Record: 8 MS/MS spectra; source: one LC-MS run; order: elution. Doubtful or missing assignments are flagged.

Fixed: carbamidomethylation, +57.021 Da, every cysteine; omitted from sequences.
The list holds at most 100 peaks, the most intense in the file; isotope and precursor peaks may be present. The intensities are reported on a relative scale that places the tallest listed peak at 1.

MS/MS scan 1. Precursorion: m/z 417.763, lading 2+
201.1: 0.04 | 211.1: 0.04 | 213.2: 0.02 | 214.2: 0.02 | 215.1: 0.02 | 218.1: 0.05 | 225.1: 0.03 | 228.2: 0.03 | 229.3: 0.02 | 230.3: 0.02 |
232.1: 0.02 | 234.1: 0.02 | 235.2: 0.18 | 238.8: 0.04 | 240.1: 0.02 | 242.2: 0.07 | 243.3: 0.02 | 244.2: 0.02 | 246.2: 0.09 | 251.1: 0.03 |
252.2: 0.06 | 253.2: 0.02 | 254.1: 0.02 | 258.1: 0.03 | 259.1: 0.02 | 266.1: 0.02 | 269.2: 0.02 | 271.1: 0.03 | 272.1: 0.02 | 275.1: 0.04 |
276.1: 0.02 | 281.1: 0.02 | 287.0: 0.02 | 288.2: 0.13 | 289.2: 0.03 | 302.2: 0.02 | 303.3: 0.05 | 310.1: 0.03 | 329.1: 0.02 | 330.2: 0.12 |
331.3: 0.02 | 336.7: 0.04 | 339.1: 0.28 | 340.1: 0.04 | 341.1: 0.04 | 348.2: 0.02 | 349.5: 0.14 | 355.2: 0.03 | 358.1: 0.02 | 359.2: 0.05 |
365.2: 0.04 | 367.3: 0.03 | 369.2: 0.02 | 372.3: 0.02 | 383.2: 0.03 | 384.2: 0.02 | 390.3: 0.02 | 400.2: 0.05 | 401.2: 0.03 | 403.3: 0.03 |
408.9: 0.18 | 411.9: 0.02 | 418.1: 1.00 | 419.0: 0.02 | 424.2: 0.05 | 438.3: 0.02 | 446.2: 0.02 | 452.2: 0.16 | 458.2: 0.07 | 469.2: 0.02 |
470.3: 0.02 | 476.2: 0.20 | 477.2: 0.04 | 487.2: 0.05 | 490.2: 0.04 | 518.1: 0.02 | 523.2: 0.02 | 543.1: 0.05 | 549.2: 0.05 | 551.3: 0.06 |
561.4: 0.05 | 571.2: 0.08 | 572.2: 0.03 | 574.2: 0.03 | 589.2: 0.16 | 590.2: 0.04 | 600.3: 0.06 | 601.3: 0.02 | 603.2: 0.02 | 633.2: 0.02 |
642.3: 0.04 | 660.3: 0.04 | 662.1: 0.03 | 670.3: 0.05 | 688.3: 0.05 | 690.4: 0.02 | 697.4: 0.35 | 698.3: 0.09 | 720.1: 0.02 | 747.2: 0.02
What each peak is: 246.2 -> y2 +VK | 359.2 -> y3 +I | 487.2 -> y4 +Q | 600.3 -> y5 +L | 697.4 -> y6 +P | 349.5 -> y6^2 | 235.2 -> b2 +HP | 348.2 -> b3 +L | 476.2 -> b4 +Q | 589.2 -> b5 +I | 688.3 -> b6 +V | 458.2 -> b4-18 | 571.2 -> b5-18 | 670.3 -> b6-18 | 408.9 -> prec-18^2 | 477.2 -> b4 isotope | 590.2 -> b5 isotope | 601.3 -> y5 isotope | 698.3 -> y6 isotope
Ranked matches:
- HPLQIVK, probability 99%
Formula: C39H67N11O9 | Taxon: Bacillus subtilis | Neutral mass: 833.511 Da | Order not fixed by the main ion series: none

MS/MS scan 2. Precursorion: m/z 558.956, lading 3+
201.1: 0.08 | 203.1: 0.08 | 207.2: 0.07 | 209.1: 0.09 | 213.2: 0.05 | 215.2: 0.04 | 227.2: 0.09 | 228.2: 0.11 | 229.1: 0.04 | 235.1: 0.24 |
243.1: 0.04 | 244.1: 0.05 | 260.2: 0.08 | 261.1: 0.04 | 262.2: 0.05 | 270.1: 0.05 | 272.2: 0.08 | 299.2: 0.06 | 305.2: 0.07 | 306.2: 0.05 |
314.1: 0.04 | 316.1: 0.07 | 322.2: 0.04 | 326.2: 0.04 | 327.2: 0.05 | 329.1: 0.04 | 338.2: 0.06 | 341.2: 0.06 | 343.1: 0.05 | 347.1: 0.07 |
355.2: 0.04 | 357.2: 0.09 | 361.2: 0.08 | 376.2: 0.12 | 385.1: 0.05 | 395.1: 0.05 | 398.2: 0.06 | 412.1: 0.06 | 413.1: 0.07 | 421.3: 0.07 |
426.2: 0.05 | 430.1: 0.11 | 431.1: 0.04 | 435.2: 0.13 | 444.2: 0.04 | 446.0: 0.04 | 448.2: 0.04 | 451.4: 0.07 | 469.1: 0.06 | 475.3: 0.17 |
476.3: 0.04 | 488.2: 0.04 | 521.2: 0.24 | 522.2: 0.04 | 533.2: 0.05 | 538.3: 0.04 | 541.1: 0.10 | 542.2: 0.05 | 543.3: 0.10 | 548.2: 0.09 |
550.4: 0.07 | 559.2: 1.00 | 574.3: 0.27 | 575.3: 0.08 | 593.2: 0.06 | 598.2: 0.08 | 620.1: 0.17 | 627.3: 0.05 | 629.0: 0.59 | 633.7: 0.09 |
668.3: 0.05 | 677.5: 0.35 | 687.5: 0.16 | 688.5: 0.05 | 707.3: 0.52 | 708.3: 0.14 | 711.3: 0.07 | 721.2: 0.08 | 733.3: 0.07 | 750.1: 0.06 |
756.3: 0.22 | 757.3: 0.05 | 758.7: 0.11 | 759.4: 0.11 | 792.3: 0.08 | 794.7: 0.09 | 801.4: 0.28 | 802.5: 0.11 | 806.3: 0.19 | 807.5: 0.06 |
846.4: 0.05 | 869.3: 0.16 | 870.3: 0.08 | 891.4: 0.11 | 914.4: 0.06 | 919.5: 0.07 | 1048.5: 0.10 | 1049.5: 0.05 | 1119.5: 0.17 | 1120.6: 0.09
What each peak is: 260.2 -> y2 +IK | 361.2 -> y3 +T | 521.2 -> y4 +C | 707.3 -> y6 +SV | 806.3 -> y7 +V | 919.5 -> y8 +I | 1048.5 -> y9 +E | 1119.5 -> y10 +A | 629.0 -> y11^2 +H | 677.5 -> y12^2 +P | 758.7 -> y13^2 +Y | 322.2 -> b3 +SAY | 627.3 -> b6 +PHA | 314.1 -> b6^2 | 756.3 -> b7 +E | 869.3 -> b8 +I | 435.2 -> b8^2 | 243.1 -> y2-17 | 538.3 -> b5-18 | 522.2 -> y4 isotope | 757.3 -> b7 isotope | 807.5 -> y7 isotope | 870.3 -> b8 isotope | 1049.5 -> y9 isotope | 1120.6 -> y10 isotope
Ranked matches:
- SAYPHAEIVSVCTIK, probability 99%
Formula: C74H119N19O23S | Taxon: Bacillus subtilis | Neutral mass: 1673.846 Da | Order not fixed by the main ion series: S1-A2, S10-V11, I14-K15

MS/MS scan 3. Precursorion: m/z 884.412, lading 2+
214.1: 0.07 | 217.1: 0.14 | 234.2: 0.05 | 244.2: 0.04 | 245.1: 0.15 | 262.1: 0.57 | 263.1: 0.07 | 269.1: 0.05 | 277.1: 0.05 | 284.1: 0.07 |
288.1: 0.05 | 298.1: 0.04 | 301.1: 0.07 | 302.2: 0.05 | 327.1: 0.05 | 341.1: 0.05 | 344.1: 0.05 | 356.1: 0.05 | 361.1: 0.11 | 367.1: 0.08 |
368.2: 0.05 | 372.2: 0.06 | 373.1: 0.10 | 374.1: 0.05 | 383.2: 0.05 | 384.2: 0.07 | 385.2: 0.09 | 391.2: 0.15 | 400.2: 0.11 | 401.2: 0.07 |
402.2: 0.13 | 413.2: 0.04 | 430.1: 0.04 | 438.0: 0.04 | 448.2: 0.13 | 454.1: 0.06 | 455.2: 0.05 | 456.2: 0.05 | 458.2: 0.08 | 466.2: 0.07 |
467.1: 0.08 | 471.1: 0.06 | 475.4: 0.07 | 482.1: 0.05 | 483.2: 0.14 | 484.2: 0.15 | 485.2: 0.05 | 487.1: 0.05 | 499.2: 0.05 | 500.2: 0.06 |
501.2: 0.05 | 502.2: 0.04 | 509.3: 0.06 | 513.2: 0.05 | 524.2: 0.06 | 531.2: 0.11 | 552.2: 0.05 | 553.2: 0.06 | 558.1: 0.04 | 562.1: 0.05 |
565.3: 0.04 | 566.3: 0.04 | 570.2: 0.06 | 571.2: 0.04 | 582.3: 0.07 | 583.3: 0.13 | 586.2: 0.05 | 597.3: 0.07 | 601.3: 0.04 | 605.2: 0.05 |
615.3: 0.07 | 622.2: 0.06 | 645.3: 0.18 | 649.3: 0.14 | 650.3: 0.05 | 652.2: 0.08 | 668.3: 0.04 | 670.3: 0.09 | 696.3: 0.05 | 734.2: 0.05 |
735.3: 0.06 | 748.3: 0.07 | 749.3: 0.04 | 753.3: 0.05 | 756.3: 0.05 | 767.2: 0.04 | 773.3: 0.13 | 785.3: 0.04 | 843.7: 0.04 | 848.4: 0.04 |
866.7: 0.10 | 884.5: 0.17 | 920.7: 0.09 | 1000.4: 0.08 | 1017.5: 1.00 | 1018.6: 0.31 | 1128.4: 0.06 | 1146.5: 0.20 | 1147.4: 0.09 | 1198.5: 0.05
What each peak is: 402.2 -> y3 +NIR | 531.2 -> y4 +E | 645.3 -> y5 +N | 773.3 -> y6 +Q | 1017.5 -> y8 +PF | 1146.5 -> y9 +E | 262.1 -> b2 +FN | 361.1 -> b3 +V | 622.2 -> b5 +NM(ox) | 848.4 -> b7 +EP | 384.2 -> y3-18 | 385.2 -> y3-17 | 513.2 -> y4-18 | 756.3 -> y6-17 | 1000.4 -> y8-17 | 244.2 -> b2-18 | 245.1 -> b2-17 | 344.1 -> b3-17 | 458.2 -> b4-17 | 605.2 -> b5-17 | 734.2 -> b6-17 | 1018.6 -> y8 isotope | 1147.4 -> y9 isotope
Ranked matches:
- FNVNM(ox)EPFQNENIR, probability 99%
Formula: C76H114N22O25S | Taxon: Bacillus subtilis | Neutral mass: 1766.809 Da | Order not fixed by the main ion series: F1-N2, N4-M5, N12-R14

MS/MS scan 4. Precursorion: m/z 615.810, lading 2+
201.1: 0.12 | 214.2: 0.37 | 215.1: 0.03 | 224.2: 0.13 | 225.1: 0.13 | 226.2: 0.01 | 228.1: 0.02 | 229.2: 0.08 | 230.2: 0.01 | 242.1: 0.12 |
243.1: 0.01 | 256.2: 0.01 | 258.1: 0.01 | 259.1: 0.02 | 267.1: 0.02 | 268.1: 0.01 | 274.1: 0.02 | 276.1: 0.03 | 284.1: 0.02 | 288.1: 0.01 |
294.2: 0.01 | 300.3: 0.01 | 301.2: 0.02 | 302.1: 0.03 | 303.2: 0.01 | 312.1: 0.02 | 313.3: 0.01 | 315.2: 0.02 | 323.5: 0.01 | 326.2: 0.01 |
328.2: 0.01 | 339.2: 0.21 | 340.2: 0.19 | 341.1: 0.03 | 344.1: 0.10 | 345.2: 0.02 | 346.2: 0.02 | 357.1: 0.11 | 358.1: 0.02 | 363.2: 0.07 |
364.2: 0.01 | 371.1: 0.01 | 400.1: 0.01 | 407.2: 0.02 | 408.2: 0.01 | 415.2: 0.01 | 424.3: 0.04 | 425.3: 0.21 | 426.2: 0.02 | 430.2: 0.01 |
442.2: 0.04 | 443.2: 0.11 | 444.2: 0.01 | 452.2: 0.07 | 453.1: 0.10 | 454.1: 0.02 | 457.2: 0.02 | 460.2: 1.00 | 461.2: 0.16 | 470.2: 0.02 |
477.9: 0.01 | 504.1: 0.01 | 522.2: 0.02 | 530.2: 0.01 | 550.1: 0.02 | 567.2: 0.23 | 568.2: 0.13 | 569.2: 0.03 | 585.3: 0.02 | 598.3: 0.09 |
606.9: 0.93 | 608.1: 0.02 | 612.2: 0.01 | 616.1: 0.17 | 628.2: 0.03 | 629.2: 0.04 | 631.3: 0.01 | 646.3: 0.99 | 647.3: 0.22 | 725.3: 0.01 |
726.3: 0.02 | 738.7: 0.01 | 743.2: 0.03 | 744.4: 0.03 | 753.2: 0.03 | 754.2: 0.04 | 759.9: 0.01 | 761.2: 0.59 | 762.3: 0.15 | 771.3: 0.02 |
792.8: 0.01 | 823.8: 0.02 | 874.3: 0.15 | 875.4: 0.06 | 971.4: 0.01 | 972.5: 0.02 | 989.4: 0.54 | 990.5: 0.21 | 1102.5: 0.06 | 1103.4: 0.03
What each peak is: 276.1 -> y2 +TR | 363.2 -> y3 +S | 460.2 -> y4 +P | 646.3 -> y5 +W | 761.2 -> y6 +D | 874.3 -> y7 +I | 989.4 -> y8 +D | 1102.5 -> y9 +L | 242.1 -> b2 +QL | 357.1 -> b3 +D | 443.2 -> y4-17 | 628.2 -> y5-18 | 629.2 -> y5-17 | 224.2 -> b2-18 | 339.2 -> b3-18 | 452.2 -> b4-18 | 453.1 -> b4-17 | 567.2 -> b5-18 | 753.2 -> b6-18 | 754.2 -> b6-17 | 214.2 -> a2 | 606.9 -> prec-18^2 | 358.1 -> b3 isotope | 364.2 -> y3 isotope | 444.2 -> y4-17 isotope | 454.1 -> b4-17 isotope | 461.2 -> y4 isotope | 647.3 -> y5 isotope | 762.3 -> y6 isotope | 875.4 -> y7 isotope | 990.5 -> y8 isotope | 1103.4 -> y9 isotope
Ranked matches:
- QLDIDWPSTR, probability 99%
Formula: C54H83N15O18 | Taxon: Bacillus subtilis | Neutral mass: 1229.605 Da | Order not fixed by the main ion series: T9-R10

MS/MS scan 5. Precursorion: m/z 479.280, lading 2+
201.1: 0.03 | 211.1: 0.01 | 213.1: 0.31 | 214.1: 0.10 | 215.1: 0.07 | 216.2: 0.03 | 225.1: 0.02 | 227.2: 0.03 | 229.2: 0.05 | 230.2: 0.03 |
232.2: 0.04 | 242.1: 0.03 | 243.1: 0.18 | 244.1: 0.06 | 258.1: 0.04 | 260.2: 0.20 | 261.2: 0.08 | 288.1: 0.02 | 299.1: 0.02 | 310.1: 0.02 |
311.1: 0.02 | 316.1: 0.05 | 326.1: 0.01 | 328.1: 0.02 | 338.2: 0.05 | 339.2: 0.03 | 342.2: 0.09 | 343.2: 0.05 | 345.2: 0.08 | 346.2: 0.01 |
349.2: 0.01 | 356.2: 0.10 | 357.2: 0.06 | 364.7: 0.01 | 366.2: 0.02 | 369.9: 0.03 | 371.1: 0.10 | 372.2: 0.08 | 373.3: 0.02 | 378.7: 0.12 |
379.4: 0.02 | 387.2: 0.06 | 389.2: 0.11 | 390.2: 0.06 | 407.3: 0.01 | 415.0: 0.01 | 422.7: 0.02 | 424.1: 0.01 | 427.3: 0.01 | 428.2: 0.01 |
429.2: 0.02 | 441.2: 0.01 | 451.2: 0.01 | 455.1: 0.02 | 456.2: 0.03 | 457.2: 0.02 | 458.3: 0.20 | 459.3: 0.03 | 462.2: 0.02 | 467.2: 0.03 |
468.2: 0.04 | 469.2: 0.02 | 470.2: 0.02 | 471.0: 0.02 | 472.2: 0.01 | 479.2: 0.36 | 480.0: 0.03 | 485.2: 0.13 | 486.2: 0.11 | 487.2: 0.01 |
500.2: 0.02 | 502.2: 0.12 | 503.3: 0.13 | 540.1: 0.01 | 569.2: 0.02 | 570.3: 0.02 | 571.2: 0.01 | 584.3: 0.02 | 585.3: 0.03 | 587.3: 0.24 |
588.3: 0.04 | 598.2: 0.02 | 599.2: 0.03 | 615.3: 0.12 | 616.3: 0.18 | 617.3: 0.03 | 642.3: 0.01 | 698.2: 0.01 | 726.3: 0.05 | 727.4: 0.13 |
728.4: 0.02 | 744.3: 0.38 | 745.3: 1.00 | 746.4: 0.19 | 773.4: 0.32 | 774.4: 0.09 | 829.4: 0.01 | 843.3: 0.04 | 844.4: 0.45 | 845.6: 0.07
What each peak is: 232.2 -> y2 +GR | 345.2 -> y3 +I | 458.3 -> y4 +L | 587.3 -> y5 +E | 773.4 -> y6 +W | 844.4 -> y7 +A | 371.1 -> b3 +IAW | 500.2 -> b4 +E | 726.3 -> b6 +LI | 328.1 -> y3-17 | 569.2 -> y5-18 | 585.3 -> a5 | 459.3 -> y4 isotope | 588.3 -> y5 isotope | 774.4 -> y6 isotope | 845.6 -> y7 isotope
Ranked matches:
- IAWELIGR, probability 99%
Formula: C45H72N12O11 | Taxon: Bacillus subtilis | Neutral mass: 956.545 Da | Order not fixed by the main ion series: G7-R8

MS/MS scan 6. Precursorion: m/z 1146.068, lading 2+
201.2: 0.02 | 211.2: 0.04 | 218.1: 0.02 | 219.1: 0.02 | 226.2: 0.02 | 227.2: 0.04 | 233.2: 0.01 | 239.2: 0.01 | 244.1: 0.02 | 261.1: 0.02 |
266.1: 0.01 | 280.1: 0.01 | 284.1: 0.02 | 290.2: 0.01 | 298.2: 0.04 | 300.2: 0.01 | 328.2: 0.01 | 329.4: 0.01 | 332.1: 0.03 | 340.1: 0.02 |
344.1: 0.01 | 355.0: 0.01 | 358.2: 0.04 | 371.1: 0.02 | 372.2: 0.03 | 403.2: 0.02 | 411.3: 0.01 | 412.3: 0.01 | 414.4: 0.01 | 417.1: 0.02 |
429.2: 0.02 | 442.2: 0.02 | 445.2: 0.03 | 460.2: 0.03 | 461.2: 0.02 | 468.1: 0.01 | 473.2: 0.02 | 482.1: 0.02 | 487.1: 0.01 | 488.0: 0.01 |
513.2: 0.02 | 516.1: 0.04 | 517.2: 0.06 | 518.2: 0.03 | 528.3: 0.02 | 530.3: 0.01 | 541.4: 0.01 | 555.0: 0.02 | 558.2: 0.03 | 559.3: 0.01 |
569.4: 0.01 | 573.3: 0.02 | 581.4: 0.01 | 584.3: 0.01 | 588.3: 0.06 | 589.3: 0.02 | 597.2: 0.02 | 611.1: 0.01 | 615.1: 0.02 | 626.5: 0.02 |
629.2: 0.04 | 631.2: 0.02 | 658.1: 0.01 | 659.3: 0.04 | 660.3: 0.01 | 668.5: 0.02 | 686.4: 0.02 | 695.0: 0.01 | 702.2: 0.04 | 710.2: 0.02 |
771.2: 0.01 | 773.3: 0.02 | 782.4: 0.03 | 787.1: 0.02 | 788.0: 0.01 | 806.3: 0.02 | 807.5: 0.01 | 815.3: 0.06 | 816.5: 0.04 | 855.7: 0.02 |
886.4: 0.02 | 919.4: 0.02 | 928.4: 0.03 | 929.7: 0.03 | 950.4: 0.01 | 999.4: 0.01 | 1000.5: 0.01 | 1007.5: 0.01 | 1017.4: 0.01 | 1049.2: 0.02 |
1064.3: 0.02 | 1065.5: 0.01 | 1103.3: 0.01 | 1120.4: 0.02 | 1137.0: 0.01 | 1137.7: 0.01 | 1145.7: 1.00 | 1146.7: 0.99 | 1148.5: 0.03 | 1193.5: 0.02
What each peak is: 950.4 -> y8 | 1007.5 -> y9 +G | 1064.3 -> y10 +G | 1193.5 -> y11 +E | 597.2 -> y11^2 | 782.4 -> y15^2 | 284.1 -> b3 +AVL | 371.1 -> b4 +S | 581.4 -> b6 +PL | 266.1 -> b3-18 | 807.5 -> b8-18 | 1137.0 -> prec-18^2 | 1065.5 -> y10 isotope
Ranked matches:
- AVLSPLFPTATEGGENMDSNLK, probability 90%
Formula: C99H159N25O35S | Taxon: Bacillus subtilis | Neutral mass: 2290.121 Da | Order not fixed by the main ion series: A1-L3, P5-L6, P8-T11, E15-K22

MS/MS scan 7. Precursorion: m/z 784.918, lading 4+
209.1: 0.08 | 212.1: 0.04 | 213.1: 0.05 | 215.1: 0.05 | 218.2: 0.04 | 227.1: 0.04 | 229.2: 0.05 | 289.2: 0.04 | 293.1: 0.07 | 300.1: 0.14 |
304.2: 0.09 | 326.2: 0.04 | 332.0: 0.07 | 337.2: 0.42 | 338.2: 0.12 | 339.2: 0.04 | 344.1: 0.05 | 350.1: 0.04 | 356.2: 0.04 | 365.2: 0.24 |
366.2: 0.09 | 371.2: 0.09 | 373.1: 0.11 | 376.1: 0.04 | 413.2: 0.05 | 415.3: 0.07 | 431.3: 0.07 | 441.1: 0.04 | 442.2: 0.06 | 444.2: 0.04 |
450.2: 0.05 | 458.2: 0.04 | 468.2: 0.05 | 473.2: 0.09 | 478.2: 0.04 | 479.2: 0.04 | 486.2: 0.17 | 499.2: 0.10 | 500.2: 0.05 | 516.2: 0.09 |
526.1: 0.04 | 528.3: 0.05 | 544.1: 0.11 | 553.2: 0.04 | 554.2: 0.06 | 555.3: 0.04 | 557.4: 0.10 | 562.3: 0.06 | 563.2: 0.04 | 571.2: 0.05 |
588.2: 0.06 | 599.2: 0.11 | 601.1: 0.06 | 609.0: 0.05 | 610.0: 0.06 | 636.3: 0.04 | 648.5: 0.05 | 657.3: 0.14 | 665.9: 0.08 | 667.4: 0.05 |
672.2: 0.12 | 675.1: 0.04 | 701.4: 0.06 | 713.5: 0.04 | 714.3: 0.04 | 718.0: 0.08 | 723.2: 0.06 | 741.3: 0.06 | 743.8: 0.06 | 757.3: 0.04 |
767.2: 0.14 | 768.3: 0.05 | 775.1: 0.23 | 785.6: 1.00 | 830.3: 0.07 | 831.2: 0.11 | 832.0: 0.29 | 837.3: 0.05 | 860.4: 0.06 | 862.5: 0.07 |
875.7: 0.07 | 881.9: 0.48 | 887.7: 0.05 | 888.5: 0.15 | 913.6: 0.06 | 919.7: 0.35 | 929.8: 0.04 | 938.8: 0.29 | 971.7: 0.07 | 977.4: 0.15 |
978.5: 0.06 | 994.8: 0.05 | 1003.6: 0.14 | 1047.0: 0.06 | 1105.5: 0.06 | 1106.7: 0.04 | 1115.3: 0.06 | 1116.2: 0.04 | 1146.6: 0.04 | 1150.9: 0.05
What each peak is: 218.2 -> y2 +AK | 289.2 -> y3 +A | 499.2 -> y5 +PL | 860.4 -> y8 +HSH | 227.1 -> b2 +EP | 553.2 -> b6 | 610.0 -> b13^2 | 365.2 -> b4-18
Ranked matches:
- EPGVIGTALAHDGFVTELIADGIHSHPLAAK, probability 98%
Formula: C141H222N38O43 | Taxon: Bacillus subtilis | Neutral mass: 3135.643 Da | Order not fixed by the main ion series: E1-P2, G3-G6, T7-G13, F14-I23, H24-H26, P27-L28, A30-K31

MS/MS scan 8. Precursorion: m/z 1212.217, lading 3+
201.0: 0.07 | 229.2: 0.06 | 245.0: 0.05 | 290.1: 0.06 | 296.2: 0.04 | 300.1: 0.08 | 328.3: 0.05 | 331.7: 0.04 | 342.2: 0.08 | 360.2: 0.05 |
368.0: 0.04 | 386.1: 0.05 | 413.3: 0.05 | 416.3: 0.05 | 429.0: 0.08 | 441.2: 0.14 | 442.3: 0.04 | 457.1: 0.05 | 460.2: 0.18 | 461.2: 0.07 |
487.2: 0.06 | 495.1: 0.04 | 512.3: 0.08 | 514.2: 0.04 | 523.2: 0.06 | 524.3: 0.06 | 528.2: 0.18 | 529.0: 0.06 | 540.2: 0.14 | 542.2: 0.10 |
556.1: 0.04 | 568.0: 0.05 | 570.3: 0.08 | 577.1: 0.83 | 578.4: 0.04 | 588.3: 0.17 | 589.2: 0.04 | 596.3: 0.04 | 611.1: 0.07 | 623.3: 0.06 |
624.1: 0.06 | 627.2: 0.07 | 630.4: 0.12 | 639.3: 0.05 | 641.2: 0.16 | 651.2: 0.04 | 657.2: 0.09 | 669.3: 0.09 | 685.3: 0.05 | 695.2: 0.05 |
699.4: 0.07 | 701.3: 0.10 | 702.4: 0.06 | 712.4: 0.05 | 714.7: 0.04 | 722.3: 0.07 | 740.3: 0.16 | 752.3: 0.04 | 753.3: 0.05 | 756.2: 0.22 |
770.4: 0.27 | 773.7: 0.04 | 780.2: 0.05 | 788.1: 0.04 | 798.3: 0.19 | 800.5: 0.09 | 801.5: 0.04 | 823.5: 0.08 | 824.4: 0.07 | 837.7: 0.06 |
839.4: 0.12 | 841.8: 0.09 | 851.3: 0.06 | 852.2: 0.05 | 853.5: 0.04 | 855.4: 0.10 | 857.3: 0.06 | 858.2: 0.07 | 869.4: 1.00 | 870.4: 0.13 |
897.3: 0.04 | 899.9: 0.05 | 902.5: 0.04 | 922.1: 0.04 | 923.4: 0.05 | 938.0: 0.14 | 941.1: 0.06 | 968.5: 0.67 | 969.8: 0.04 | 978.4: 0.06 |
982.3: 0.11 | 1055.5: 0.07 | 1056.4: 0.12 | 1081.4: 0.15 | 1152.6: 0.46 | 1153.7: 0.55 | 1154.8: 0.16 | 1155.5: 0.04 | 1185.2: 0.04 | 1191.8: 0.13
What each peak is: 290.1 -> y2 +DR | 460.2 -> y4 +GI | 630.4 -> y6 +GI | 800.5 -> y8 +GL | 1055.5 -> y11 +PTG | 528.2 -> y11^2 | 1152.6 -> y12 +P | 577.1 -> y12^2 | 1153.7 -> y22^2 | 201.0 -> b2 +EA | 487.2 -> b5 +GND | 839.4 -> y9-18 | 669.3 -> b7-18 | 588.3 -> a6 | 1056.4 -> a10 | 461.2 -> y4 isotope | 801.5 -> y8 isotope
Ranked matches:
- EAGNDEAHLM(ox)DEDFVEALEYGMPPTGGLGIGIDR, probability 80%
- EAGNDEAHLMDEDFVEALEYGM(ox)PPTGGLGIGIDR, probability 10%
Same sequence; the site is what is uncertain.
Taxon: Bacillus subtilis | Neutral mass: 3633.629 Da

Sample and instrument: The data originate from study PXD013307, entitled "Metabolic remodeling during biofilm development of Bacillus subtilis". The sample comes from Bacillus subtilis subsp. subtilis NCIB 3610 = ATCC 6051 = DSM 10. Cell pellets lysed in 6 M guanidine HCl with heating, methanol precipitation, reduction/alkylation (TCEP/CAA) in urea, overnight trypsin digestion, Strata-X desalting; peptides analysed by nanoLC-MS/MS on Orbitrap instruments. Conditions of this sample: strain: NCIB 3610; material: pellicle biofilm cells; time: 32 h. Protease for the digest: trypsin. The fragmentation method was HCD. The fragment scans are low resolution (about ±0.5 m/z).